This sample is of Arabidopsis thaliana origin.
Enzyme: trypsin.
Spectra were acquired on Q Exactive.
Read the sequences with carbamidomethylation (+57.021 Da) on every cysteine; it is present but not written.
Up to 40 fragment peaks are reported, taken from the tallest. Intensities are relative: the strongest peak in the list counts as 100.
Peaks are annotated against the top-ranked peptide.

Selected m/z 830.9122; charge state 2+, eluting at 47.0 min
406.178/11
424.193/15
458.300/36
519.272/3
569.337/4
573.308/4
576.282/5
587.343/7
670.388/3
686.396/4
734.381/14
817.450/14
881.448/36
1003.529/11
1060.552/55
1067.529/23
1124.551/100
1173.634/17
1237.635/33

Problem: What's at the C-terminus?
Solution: Lysine, written K.

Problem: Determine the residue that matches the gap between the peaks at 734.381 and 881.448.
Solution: The observed gap, 147.067, agrees with the residue mass of phenylalanine (F), 147.068.

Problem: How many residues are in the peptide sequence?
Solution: Residue count: 13.

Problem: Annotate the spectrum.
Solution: [(458.300, "y4+"), (587.343, "y5+"), (734.381, "y6+"), (881.448, "y7+"), (1067.529, "y8+"), (1124.551, "y9+"), (1237.635, "y10+"), (424.193, "b3+"), (569.337, "y5-H2O+"), (817.450, "y7-CH4SO+"), (1003.529, "y8-CH4SO+"), (1060.552, "y9-CH4SO+"), (1173.634, "y10-CH4SO+"), (406.178, "b3-H2O+"), (576.282, "b5-H2O+")]

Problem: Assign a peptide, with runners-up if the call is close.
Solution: EFFLGWFM(ox)EPLTK (firm, 99%)

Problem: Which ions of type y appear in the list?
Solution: y4, y5, y6, y7, y8, y9 and y10.

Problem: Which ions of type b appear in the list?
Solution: b3.

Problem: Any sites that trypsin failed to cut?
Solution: Zero missed sites.